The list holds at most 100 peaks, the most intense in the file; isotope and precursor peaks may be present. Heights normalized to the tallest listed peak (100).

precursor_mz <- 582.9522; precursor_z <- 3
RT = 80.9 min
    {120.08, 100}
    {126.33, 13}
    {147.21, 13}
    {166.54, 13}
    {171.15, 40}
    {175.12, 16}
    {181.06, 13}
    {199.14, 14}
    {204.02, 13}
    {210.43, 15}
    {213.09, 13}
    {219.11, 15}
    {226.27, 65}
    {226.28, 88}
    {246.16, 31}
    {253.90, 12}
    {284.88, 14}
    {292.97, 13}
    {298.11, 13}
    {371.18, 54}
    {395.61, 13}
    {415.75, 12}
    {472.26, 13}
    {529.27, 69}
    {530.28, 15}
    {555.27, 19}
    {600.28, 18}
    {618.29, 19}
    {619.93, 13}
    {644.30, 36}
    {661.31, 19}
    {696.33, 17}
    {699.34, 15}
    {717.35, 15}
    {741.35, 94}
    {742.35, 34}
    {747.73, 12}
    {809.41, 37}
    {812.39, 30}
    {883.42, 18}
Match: EAFQAAVFAAPDGPEAR (very strong)
PTMs: none | Formula: C78H115N21O25 | Precursor mass error: -1.4 ppm | Share of listed intensity explained: 59% | Protein: Uncharacterized protein (CHLRE_09g411300v5, A0A2K3DFL2) | Location: 115-131 | Species: Chlamydomonas reinhardtii | Measured neutral mass: 1745.835 Da
Fragment assignments: 120.08 imm F, 175.12 y1, 213.09 int PD, 219.11 int AF, 246.16 y2, 371.18 y7^2, 472.26 y4, 529.27 y5, 530.28 y5+i, 600.28 b6-H2O, 618.29 b6, 644.30 y6, 699.34 b7-H2O, 717.35 b7, 741.35 y7, 742.35 y7+i, 809.41 y16^2, 812.39 y8, 883.42 y9

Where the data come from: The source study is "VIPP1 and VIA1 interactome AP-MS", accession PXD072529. Species listed for the study: Synechocystis sp. PCC 6803 and Chlamydomonas reinhardtii. Sample details: extract: co-immunoprecipitation eluate, in-gel trypsin digest. Proteins were digested with trypsin. The experiment used HCD for fragmentation.